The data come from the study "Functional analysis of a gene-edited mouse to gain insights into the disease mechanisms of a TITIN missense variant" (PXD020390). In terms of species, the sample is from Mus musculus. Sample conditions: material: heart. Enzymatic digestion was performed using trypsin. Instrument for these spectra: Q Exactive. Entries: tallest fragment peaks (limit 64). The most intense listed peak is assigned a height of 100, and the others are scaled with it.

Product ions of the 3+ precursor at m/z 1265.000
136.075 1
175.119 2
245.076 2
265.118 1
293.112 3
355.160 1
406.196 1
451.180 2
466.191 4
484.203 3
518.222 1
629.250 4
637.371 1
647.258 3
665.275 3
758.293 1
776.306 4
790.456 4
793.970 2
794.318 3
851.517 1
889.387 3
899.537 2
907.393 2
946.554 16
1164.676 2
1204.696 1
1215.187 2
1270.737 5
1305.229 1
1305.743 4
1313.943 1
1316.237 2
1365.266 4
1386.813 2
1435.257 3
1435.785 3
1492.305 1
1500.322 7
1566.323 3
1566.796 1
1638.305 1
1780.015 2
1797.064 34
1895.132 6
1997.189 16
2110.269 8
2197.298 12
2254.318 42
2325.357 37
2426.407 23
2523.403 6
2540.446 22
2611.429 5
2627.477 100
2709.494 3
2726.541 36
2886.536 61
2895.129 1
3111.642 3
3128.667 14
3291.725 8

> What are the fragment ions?
2627.477	y26
2254.318	y22
2325.357	y23
2726.541	y27
1797.064	y17
2426.407	y24
2540.446	y25
1997.189	y19
946.554	y9
2197.298	y21
2110.269	y20
1500.322	y29 2+
2523.403	y25-NH3
1270.737	y25 2+
776.306	b7-H2O
790.456	y8
794.318	b7
2709.494	y27-NH3
647.258	b6-H2O
665.275	b6
889.387	b8-H2O
484.203	b5-H2O
293.112	internal YE
907.393	b8
1386.813	y13
451.180	internal GTYE
245.076	b2
175.119	y1
793.970	y15 2+
136.075	immonium Y
637.371	y12 2+
1305.229	y26-H2O 2+
265.118	internal TY
406.196	internal YEL
1204.696	y24-H2O 2+

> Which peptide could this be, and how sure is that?
EDVGTYELC[Carbamidomethyl]VSNTAGSITVPITVIVLDRPGPPGPIR (99%)